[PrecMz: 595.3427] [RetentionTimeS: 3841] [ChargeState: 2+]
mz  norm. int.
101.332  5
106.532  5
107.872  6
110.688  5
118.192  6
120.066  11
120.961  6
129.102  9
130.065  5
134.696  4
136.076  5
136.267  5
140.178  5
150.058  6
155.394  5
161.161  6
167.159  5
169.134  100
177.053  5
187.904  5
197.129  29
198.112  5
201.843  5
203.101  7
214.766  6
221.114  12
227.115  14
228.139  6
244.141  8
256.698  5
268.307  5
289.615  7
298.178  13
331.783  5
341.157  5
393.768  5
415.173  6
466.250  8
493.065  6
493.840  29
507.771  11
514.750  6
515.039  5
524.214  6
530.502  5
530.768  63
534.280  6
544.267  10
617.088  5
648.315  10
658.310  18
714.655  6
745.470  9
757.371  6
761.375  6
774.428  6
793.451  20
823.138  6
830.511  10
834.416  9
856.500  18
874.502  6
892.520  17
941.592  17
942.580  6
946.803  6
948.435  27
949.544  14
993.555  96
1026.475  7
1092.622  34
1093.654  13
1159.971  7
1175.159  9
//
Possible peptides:
- PVTVTRTTITT: 0.99
PTMs: none; Theoretical neutral mass: 1188.6714 Da; Protein: Myeloid-associated differentiation marker (MYADM, Q96S97); Taxon: Homo sapiens; Measured neutral mass: 1188.671 Da; Residues whose order the peaks leave open: T5-T8
Ion assignments: 169.134 a2, 993.555 y9, 1092.622 y10, 197.129 b2, 793.451 y7, 856.500 b8, 892.520 y8, 298.178 b3, 221.114 y2, 120.066 y1, 203.101 y2-H2O, 874.502 y8-H2O
Probably mixed in: SRNWNVREM, 2+, precursor 596.29. Ions: 150.058 y1, 244.141 b2, 544.267 b4, 648.315 y5, 658.310 b5, 948.435 y7

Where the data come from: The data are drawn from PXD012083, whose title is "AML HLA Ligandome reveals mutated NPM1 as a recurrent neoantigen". Taxon: Homo sapiens. Sample details: material: peripheral blood mononuclear cells; clinical group: acute myeloid leukemia; extract: HLA-bound peptides (immunoprecipitation). Protease treatment was omitted before the peptides were measured. Acquired with HCD fragmentation.